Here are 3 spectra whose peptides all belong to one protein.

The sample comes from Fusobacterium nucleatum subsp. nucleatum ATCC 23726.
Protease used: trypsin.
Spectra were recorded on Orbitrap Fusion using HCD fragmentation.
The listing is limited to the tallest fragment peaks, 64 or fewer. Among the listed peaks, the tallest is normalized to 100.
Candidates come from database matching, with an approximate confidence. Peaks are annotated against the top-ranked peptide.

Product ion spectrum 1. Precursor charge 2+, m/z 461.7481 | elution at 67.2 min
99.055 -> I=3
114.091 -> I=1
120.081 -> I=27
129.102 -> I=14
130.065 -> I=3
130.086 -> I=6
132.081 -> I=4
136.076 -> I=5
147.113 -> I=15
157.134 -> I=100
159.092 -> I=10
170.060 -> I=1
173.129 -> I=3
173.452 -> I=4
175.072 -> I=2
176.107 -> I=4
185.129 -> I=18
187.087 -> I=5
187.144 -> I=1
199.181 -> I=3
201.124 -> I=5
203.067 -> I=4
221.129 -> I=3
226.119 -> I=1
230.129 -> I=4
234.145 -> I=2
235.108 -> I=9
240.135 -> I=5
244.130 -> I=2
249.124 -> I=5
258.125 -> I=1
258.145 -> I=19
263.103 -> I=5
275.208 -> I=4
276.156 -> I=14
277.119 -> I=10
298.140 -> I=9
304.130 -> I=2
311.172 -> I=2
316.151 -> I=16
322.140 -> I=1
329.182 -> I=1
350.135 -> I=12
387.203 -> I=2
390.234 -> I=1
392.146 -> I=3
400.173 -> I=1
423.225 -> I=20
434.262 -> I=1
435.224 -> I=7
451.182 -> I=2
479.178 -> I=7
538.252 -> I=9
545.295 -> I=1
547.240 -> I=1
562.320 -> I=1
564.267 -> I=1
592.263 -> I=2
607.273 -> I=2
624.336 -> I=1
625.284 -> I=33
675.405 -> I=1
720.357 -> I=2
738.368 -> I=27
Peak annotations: [(120.081, "F immonium"), (129.102, "y1-H2O"), (130.086, "y1-NH3"), (147.113, "y1"), (157.134, "a2"), (173.129, "internal IS-CO"), (175.072, "internal SD-CO"), (185.129, "b2"), (201.124, "internal IS"), (203.067, "internal SD"), (235.108, "internal DF-CO"), (249.124, "internal FE-CO"), (258.145, "y2-H2O"), (263.103, "internal DF"), (276.156, "y2"), (277.119, "internal FE"), (298.140, "internal ISD-H2O"), (316.151, "internal ISD"), (350.135, "internal SDF"), (392.146, "internal DFE"), (423.225, "y3"), (479.178, "internal SDFE"), (538.252, "y4"), (607.273, "y5-H2O"), (625.284, "y5"), (720.357, "y6-H2O"), (738.368, "y6")]
Top candidate: AIISDFEK (99%)

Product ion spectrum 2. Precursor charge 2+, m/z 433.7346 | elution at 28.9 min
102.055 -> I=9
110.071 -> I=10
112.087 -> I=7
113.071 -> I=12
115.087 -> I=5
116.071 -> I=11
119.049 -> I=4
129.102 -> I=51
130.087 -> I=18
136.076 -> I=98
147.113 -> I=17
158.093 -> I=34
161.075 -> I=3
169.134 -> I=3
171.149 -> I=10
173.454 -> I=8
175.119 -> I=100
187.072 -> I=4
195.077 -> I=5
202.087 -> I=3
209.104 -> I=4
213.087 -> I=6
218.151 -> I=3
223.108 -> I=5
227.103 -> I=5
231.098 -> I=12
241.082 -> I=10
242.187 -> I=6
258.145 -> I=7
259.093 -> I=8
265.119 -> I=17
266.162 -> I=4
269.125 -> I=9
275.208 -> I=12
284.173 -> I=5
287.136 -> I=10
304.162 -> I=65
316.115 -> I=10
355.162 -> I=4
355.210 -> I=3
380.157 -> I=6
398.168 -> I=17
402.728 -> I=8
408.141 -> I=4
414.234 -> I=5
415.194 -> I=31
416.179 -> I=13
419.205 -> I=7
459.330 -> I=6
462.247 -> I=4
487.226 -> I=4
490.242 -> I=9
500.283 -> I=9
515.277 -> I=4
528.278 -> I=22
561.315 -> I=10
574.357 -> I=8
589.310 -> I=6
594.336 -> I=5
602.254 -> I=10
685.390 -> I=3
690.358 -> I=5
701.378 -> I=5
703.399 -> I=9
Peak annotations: [(102.055, "E immonium"), (129.102, "y1-H2O"), (130.087, "y1-NH3"), (136.076, "Y immonium"), (147.113, "y1"), (265.119, "a2"), (275.208, "y2"), (316.115, "internal EDA"), (408.141, "b3"), (459.330, "y4"), (574.357, "y5"), (685.390, "y6-H2O"), (703.399, "y6")]
Top candidate: YEDALKK (99%)

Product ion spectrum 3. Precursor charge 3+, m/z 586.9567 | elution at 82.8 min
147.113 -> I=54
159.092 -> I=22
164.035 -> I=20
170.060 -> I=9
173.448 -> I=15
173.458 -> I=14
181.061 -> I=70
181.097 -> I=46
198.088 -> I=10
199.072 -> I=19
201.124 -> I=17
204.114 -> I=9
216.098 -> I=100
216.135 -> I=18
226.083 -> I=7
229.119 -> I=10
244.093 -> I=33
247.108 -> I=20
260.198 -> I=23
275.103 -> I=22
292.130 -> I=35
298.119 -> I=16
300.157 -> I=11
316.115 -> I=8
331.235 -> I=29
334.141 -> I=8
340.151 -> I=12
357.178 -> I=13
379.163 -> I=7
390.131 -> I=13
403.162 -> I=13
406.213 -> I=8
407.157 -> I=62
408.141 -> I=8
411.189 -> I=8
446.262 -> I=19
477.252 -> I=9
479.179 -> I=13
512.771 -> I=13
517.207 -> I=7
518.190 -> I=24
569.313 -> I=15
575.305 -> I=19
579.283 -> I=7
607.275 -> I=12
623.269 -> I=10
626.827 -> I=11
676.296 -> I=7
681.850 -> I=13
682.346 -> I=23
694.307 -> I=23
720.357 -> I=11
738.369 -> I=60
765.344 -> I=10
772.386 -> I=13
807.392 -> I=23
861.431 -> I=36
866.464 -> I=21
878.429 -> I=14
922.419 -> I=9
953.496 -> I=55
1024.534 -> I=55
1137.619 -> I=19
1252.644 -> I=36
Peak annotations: [(147.113, "y1"), (198.088, "b2-H2O"), (199.072, "b2-NH3"), (201.124, "internal DL-CO"), (216.098, "b2"), (216.135, "internal SK"), (229.119, "internal DL"), (244.093, "internal QD"), (260.198, "y2"), (292.130, "internal QY"), (300.157, "internal DLA"), (316.115, "internal EDA"), (331.235, "y3"), (357.178, "internal QDL"), (379.163, "b3"), (390.131, "internal YED-H2O"), (407.157, "internal YQD"), (408.141, "internal YED"), (446.262, "y4"), (477.252, "y8^2"), (479.179, "internal YEDA"), (512.771, "y9^2"), (569.313, "y10^2"), (575.305, "y5"), (626.827, "y11^2"), (681.850, "y12-H2O^2"), (682.346, "y12-NH3^2"), (720.357, "y6-H2O"), (738.369, "y6"), (772.386, "y13^2"), (866.464, "y7"), (953.496, "y8"), (1024.534, "y9"), (1137.619, "y10"), (1252.644, "y11")]
Top candidate: SQYQDLASKYEDALK (99%)

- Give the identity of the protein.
  Adhesion protein FadA (fadA2, D5RDZ5).

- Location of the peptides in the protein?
  SQYQDLASKYEDALK (89-103), YEDALKK (98-104), AIISDFEK (114-121).

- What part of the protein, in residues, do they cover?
  Together they cover 24 out of 129 residues (19%).